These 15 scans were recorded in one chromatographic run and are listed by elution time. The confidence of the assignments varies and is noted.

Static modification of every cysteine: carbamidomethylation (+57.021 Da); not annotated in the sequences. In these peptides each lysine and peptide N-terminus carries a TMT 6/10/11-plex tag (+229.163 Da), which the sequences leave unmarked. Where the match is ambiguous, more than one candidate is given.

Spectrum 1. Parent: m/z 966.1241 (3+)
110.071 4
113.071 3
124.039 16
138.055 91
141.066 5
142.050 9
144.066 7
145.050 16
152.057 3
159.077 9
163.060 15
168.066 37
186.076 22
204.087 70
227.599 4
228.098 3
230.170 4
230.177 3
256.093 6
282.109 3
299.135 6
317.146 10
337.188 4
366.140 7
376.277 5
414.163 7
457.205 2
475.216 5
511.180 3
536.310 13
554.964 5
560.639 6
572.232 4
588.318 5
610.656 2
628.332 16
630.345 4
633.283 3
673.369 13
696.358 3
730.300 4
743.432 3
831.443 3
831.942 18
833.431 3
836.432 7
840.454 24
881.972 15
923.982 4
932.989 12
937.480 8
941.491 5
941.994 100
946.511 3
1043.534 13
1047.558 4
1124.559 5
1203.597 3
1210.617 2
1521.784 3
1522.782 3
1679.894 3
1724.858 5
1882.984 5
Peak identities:
  376.277 y1 +K
  536.310 y2 +C
  673.369 y3 +H
  337.188 y3^2
  836.432 y4 +Y
  937.480 y5 +T
  630.345 b4
  743.432 b5 +I
  138.055 ox HexNAc fragment
  144.066 ox HexNAc fragment
  168.066 ox HexNAc-2H2O
  186.076 ox HexNAc-H2O
  204.087 ox HexNAc
  366.140 ox HexHexNAc
  560.639 Y0^3
  628.332 Y1^3
  840.454 Y0^2
  941.994 Y1^2
  1043.534 Y2^2
  1124.559 Y3^2
  1679.894 Y0
  1882.984 Y1
  110.071 immonium H
  230.170 whole tag
Possible peptides:
1. ASQNITYHCK, glycosylated (about 1216 Da of glycan, composition uncertain) (0.90)

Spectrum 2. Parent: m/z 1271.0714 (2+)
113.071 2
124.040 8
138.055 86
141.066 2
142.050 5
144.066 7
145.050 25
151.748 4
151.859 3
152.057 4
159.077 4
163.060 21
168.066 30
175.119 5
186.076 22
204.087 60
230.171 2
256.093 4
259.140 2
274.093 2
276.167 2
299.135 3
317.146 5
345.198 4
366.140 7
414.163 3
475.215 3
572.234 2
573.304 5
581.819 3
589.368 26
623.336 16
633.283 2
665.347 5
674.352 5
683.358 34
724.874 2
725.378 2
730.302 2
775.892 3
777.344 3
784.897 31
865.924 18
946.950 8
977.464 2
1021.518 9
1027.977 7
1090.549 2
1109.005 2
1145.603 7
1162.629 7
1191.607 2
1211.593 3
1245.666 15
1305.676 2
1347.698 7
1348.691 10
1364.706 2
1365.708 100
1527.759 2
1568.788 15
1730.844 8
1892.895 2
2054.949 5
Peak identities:
  175.119 y1 +R
  276.167 y2 +T
  589.368 y5 +SLI
  345.198 b1 +D
  259.140 y2-NH3
  138.055 ox HexNAc fragment
  144.066 ox HexNAc fragment
  168.066 ox HexNAc-2H2O
  186.076 ox HexNAc-H2O
  204.087 ox HexNAc
  366.140 ox HexHexNAc
  581.819 Y0^2
  683.358 Y1^2
  784.897 Y2^2
  865.924 Y3^2
  946.950 Y4^2
  1027.977 Y5^2
  1162.629 Y0
  1365.708 Y1
  1568.788 Y2
  1730.844 Y3
  1892.895 Y4
  2054.949 Y5
  230.171 whole tag
Possible peptides:
1. DNDSLITR with an N-glycan of about 1379 Da, composition not settled (0.90)

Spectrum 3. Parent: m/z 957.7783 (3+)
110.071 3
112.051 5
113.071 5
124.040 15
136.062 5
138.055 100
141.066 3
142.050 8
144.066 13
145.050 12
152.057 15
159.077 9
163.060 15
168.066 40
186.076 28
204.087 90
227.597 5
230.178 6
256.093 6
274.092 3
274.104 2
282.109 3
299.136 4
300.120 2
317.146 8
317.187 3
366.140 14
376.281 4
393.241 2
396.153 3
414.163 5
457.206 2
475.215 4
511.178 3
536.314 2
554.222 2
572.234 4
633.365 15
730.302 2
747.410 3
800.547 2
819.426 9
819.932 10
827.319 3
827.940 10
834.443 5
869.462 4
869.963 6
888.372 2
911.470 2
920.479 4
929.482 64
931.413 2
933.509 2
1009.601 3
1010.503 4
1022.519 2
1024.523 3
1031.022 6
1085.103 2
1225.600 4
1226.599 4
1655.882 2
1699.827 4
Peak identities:
  376.281 y1 +K
  536.314 y2 +C
  633.365 y3 +P
  317.187 y3^2
  747.410 y4 +N
  834.443 y5 +S
  933.509 y6 +V
  393.241 b1 +Y
  1022.519 b7
  138.055 ox HexNAc fragment
  144.066 ox HexNAc fragment
  168.066 ox HexNAc-2H2O
  186.076 ox HexNAc-H2O
  204.087 ox HexNAc
  366.140 ox HexHexNAc
  827.940 Y0^2
  929.482 Y1^2
  1031.022 Y2^2
  299.136 int SNP
Possible peptides:
1. YNQSVSNPCK plus an N-glycan near 1216 Da; its composition is open (0.90)

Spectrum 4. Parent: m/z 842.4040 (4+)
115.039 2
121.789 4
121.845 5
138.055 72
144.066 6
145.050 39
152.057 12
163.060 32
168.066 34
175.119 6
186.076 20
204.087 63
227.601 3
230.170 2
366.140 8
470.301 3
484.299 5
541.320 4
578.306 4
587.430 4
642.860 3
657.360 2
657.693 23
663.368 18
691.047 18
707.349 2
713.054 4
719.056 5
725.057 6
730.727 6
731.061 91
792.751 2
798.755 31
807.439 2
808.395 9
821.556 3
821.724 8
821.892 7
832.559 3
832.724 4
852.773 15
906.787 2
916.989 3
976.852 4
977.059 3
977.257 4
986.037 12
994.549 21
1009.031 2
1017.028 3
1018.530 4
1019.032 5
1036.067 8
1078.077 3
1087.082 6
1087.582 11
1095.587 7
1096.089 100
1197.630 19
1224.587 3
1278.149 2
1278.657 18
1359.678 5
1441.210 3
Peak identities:
  175.119 y1 +R
  578.306 y4 +FQQ
  707.349 y5 +E
  808.395 y6 +T
  587.430 b1 +K
  484.299 b4^2 +WGH
  541.320 b5^2 +N
  138.055 ox HexNAc fragment
  144.066 ox HexNAc fragment
  168.066 ox HexNAc-2H2O
  186.076 ox HexNAc-H2O
  204.087 ox HexNAc
  366.140 ox HexHexNAc
  663.368 Y0^3
  731.061 Y1^3
  798.755 Y2^3
  852.773 Y3^3
  906.787 Y4^3
  994.549 Y0^2
  1096.089 Y1^2
  1197.630 Y2^2
  1278.657 Y3^2
  1359.678 Y4^2
  230.170 whole tag
Possible peptides:
1. KWGHNVTEFQQR plus an N-glycan near 1379 Da; its composition is open (0.90)

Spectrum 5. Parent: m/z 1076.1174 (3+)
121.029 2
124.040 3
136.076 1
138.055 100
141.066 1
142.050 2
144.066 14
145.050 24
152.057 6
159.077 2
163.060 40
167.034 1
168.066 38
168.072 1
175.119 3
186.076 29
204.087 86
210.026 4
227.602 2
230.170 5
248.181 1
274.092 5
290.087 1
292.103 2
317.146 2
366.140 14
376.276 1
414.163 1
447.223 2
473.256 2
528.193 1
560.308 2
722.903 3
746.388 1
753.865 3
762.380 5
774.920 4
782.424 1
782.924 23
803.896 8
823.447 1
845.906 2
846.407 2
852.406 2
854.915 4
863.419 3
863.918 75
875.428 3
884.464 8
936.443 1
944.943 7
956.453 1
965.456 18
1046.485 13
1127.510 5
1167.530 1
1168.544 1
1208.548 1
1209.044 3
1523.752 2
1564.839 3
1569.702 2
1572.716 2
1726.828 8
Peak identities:
  175.119 y1 +R
  447.223 b2 +GC
  560.308 b3 +I
  746.388 b4 +W
  875.428 b5 +E
  138.055 ox HexNAc fragment
  144.066 ox HexNAc fragment
  168.066 ox HexNAc-2H2O
  186.076 ox HexNAc-H2O
  204.087 ox HexNAc
  366.140 ox HexHexNAc
  528.193 ox Hex2HexNAc
  762.380 Y0^2
  863.918 Y1^2
  965.456 Y2^2
  1046.485 Y3^2
  1127.510 Y4^2
  1208.548 Y5^2
  1523.752 Y0
  1726.828 Y1
  141.066 int AS-H2O
  159.077 int AS
  317.146 int NTT
  230.170 whole tag
  1209.044 Y5^2 iso1
Possible peptides:
1. GCIWEASNTTR with an N-glycan of about 1703 Da, composition not settled (0.90)

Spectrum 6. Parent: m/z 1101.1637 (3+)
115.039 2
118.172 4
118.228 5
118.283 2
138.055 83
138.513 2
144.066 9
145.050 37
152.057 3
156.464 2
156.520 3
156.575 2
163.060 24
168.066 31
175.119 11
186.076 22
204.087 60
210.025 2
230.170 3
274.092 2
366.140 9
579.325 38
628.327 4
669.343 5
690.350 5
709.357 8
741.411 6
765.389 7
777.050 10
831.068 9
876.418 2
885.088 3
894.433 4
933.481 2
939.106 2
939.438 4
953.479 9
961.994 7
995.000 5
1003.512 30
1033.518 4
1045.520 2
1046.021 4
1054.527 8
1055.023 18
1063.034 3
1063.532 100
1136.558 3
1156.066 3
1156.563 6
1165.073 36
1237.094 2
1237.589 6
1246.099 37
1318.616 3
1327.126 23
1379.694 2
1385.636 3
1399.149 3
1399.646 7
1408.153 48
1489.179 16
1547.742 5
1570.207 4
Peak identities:
  175.119 y1 +R
  579.325 y4 +QLY
  765.389 y6 +AD
  894.433 y7 +E
  1136.558 y9 +LE
  1379.694 y11 +SR
  690.350 y11^2
  876.418 y7-H2O
  138.055 ox HexNAc fragment
  144.066 ox HexNAc fragment
  168.066 ox HexNAc-2H2O
  186.076 ox HexNAc-H2O
  204.087 ox HexNAc
  366.140 ox HexHexNAc
  709.357 Y1^3
  777.050 Y2^3
  831.068 Y3^3
  885.088 Y4^3
  939.106 Y5^3
  961.994 Y0^2
  1063.532 Y1^2
  1165.073 Y2^2
  1246.099 Y3^2
  1327.126 Y4^2
  1408.153 Y5^2
  230.170 whole tag
  939.438 Y5^3 iso1
Possible peptides:
1. ANESRLEEADQLYR carrying about 1378 Da of N-glycan of unsettled composition (0.90)

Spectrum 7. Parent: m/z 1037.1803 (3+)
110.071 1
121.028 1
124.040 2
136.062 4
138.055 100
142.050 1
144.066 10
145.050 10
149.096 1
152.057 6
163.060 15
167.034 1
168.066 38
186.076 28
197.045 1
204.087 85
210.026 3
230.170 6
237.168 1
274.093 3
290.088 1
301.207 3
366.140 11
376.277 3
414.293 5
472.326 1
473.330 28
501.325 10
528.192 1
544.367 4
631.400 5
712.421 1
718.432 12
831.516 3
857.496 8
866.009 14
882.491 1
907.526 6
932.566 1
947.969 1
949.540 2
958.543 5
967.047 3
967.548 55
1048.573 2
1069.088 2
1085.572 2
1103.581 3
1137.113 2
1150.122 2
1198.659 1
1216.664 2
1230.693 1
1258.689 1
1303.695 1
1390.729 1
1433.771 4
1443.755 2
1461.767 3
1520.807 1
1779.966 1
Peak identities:
  376.277 y1 +K
  473.330 y2 +P
  237.168 y2^2
  544.367 y3 +A
  631.400 y4 +S
  718.432 y5 +S
  831.516 y6 +I
  932.566 y7 +T
  1230.693 y10 +PNS
  301.207 b1 +A
  414.293 b2 +L
  501.325 b3 +S
  712.421 b5 +PN
  1258.689 b11
  882.491 b7-H2O
  138.055 ox HexNAc fragment
  144.066 ox HexNAc fragment
  168.066 ox HexNAc-2H2O
  186.076 ox HexNAc-H2O
  204.087 ox HexNAc
  366.140 ox HexHexNAc
  528.192 ox Hex2HexNAc
  866.009 Y0^2
  967.548 Y1^2
  1069.088 Y2^2
  1150.122 Y3^2
  230.170 whole tag
Possible peptides:
1. ALSPNSTISSAPK carrying about 1379 Da of N-glycan of unsettled composition (0.90)

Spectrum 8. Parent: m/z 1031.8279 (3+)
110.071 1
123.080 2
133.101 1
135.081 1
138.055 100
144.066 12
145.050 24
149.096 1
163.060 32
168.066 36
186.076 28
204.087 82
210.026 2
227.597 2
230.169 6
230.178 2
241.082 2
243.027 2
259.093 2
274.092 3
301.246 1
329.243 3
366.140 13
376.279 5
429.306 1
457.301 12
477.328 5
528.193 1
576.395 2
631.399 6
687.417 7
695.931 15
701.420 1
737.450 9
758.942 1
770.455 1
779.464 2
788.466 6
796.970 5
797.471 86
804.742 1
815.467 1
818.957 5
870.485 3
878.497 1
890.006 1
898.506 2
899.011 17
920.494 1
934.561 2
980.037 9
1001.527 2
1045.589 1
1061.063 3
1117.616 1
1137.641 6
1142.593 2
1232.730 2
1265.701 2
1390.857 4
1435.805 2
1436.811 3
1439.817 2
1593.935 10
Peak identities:
  376.279 y1 +K
  477.328 y2 +T
  576.395 y3 +V
  934.561 y6 +PFN
  329.243 b1 +V
  457.301 b2 +Q
  701.420 b4 +PF
  815.467 b5 +N
  1045.589 y7-NH3
  301.246 a1
  429.306 a2
  138.055 ox HexNAc fragment
  144.066 ox HexNAc fragment
  168.066 ox HexNAc-2H2O
  186.076 ox HexNAc-H2O
  204.087 ox HexNAc
  366.140 ox HexHexNAc
  528.193 ox Hex2HexNAc
  695.931 Y0^2
  797.471 Y1^2
  899.011 Y2^2
  980.037 Y3^2
  1061.063 Y4^2
  1390.857 Y0
  1593.935 Y1
Possible peptides:
1. VQPFNVTK carrying about 1703 Da of N-glycan of unsettled composition (0.90)

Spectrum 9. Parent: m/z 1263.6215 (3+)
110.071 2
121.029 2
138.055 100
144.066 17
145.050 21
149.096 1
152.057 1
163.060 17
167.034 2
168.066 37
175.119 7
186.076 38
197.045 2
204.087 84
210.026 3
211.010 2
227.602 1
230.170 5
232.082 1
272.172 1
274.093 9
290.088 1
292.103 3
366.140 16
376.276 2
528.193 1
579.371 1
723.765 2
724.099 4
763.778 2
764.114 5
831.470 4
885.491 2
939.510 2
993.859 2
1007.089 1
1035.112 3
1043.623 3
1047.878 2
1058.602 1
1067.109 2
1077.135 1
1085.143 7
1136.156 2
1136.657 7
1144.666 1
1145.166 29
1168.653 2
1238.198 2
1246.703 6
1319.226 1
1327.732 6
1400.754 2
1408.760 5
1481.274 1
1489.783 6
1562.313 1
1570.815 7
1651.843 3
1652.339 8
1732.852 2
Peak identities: none
Possible peptides: unassigned

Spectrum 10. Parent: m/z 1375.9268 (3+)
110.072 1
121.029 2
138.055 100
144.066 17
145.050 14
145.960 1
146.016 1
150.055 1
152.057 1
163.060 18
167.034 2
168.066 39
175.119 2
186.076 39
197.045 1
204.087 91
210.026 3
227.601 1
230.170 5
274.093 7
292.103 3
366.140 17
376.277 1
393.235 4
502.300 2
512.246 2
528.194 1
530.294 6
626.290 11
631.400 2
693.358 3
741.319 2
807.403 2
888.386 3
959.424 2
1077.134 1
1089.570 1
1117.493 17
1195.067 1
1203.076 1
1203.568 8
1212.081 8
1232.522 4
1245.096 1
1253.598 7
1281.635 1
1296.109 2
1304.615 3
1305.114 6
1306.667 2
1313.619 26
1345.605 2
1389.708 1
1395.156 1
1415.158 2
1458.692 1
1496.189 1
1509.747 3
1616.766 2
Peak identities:
  175.119 y1 +R
  512.246 y4 +SYS
  626.290 y5 +N
  741.319 y6 +D
  888.386 y7 +F
  959.424 y8 +A
  1117.493 y10 +GT
  1232.522 y11 +D
  1345.605 y12 +L
  1458.692 y13 +L
  1616.766 y15 +GT
  393.235 b1 +Y
  530.294 b2 +H
  693.358 b3 +Y
  807.403 b4 +N
  1306.667 b9
  502.300 a2
  138.055 ox HexNAc fragment
  144.066 ox HexNAc fragment
  168.066 ox HexNAc-2H2O
  186.076 ox HexNAc-H2O
  204.087 ox HexNAc
  366.140 ox HexHexNAc
  528.194 ox Hex2HexNAc
  1212.081 Y0^2
  1313.619 Y1^2
  1415.158 Y2^2
  1496.189 Y3^2
  110.072 immonium H
  230.170 whole tag
Possible peptides:
1. YHYNGTLLDGTAFDNSYSR with an N-glycan of about 1703 Da, composition not settled (0.90)

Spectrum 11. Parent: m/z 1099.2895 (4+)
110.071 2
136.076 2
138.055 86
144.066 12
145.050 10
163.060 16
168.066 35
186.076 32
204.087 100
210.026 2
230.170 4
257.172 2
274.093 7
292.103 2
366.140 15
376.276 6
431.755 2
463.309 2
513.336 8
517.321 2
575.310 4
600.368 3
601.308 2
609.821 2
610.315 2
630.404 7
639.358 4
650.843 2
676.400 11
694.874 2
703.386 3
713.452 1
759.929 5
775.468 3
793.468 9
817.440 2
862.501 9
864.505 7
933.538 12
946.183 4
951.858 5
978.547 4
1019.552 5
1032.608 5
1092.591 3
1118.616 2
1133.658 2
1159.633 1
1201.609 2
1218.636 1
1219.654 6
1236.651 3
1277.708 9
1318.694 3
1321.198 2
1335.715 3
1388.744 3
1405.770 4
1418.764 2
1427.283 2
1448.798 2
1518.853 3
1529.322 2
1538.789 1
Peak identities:
  376.276 y1 +K
  513.336 y2 +H
  257.172 y2^2
  676.400 y3 +Y
  775.468 y4 +V
  862.501 y5 +S
  431.755 y5^2
  933.538 y6 +A
  1032.608 y7 +V
  1133.658 y8 +T
  1277.708 y10 +GS
  639.358 y10^2
  1405.770 y11 +Q
  703.386 y11^2
  1518.853 y12 +L
  759.929 y12^2
  1219.654 y21^2
  517.321 b3 +VST
  630.404 b4 +L
  793.468 b5 +Y
  864.505 b6 +A
  978.547 b7 +N
  1092.591 b8 +N
  1236.651 b10 +GS
  1335.715 b11 +V
  1448.798 b12 +L
  1388.744 y11-NH3
  694.874 y11-NH3^2
  1218.636 b10-H2O
  1318.694 b11-NH3
  138.055 ox HexNAc fragment
  144.066 ox HexNAc fragment
  168.066 ox HexNAc-2H2O
  186.076 ox HexNAc-H2O
  204.087 ox HexNAc
  366.140 ox HexHexNAc
  951.858 Y0^3
  1019.552 Y1^3
  1427.283 Y0^2
  110.071 immonium H
  136.076 immonium Y
  230.170 whole tag
Possible peptides:
1. VSTLYANNGSVLQGSTVASVYHK with an N-glycan of about 1541 Da, composition not settled (0.90)

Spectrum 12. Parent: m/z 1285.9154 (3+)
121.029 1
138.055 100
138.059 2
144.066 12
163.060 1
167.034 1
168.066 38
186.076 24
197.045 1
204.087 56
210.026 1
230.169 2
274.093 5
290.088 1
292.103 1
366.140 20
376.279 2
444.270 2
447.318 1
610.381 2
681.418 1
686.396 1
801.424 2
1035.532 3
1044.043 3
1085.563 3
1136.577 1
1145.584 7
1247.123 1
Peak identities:
  376.279 y1 +K
  447.318 y2 +A
  610.381 y3 +Y
  681.418 y4 +A
  444.270 b2 +VD
  686.396 b4 +LE
  801.424 b5 +D
  138.055 ox HexNAc fragment
  144.066 ox HexNAc fragment
  168.066 ox HexNAc-2H2O
  186.076 ox HexNAc-H2O
  204.087 ox HexNAc
  366.140 ox HexHexNAc
  1044.043 Y0^2
  1145.584 Y1^2
  1247.123 Y2^2
Possible peptides:
1. VDLEDFENNTAYAK carrying about 1769 Da of N-glycan of unsettled composition (0.90)

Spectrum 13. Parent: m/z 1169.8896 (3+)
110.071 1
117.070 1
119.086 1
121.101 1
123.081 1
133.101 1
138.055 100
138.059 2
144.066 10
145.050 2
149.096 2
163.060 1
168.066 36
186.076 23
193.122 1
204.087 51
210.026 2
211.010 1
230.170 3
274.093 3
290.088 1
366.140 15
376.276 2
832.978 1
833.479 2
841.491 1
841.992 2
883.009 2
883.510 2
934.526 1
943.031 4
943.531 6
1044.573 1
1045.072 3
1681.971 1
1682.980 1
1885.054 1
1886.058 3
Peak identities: none
Possible peptides: unassigned

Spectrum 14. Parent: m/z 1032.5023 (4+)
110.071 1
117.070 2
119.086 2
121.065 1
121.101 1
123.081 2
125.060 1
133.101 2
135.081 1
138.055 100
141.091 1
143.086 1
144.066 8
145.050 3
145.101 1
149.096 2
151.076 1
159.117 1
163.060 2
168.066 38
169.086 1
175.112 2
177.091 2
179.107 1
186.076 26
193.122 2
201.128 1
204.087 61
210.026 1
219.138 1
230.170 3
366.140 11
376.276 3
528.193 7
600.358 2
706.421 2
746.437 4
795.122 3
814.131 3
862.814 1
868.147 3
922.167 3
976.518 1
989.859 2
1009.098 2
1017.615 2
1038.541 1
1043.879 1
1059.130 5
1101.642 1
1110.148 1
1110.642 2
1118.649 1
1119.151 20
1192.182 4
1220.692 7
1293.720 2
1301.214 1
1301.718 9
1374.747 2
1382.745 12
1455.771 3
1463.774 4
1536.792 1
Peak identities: none
Possible peptides: not identified

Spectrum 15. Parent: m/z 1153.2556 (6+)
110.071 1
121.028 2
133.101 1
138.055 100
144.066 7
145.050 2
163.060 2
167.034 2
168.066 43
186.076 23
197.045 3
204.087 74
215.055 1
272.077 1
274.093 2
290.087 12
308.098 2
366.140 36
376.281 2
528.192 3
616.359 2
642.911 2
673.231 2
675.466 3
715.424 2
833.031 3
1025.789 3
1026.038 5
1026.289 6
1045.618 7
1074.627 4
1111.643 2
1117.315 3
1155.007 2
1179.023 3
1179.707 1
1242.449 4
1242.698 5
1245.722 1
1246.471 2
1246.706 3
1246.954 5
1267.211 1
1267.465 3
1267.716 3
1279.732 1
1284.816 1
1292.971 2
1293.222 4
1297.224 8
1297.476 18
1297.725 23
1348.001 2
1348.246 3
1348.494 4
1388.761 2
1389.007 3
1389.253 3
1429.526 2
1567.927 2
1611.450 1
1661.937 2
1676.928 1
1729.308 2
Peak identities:
  376.281 y1 +K
  675.466 y4 +TVV
  1284.816 y7 +HKD
  642.911 y7^2
  833.031 y11^2
  1567.927 y22^2
  1045.618 y22^3
  1611.450 y23^2 +S
  1074.627 y23^3
  1117.315 y24^3 +Q
  1155.007 y25^3 +L
  616.359 b4
  715.424 b5 +V
  138.055 ox HexNAc fragment
  144.066 ox HexNAc fragment
  168.066 ox HexNAc-2H2O
  186.076 ox HexNAc-H2O
  204.087 ox HexNAc
  366.140 ox HexHexNAc
  528.192 ox Hex2HexNAc
  1246.471 Y0^4
  1297.224 Y1^4
  1348.001 Y2^4
  1729.308 Y1^3
  110.071 immonium H
  1297.476 Y1^4 iso1
  1297.725 Y1^4 iso2
  1348.246 Y2^4 iso1
  1348.494 Y2^4 iso2
Possible peptides:
1. SLGEVNFTATAEALQSPELCGNKLTEVPALVHKDTVVK with an N-glycan of about 1931 Da, composition not settled, taking the precursor as the M+1 isotope peak (0.90)

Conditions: The sample under study is from Mus musculus. RIPA lysis, acetone precipitation, reduction/alkylation, trypsin digestion, TMT11plex labelling per tissue (5 male, 5 female, pooled reference), ZIC-HILIC glycopeptide enrichment; nanoLC on Aurora column, Orbitrap Exploris 240, positive DDA, stepped HCD for glycopeptides. Conditions of this sample: strain: C57BL/6N; material: small intestine; extract: glycopeptide enriched (ZIC-HILIC); sex: 5 male and 5 female mice plus pooled reference in one TMT set. Protease used: trypsin. MS/MS on Orbitrap Exploris 240, fragmentation by HCD.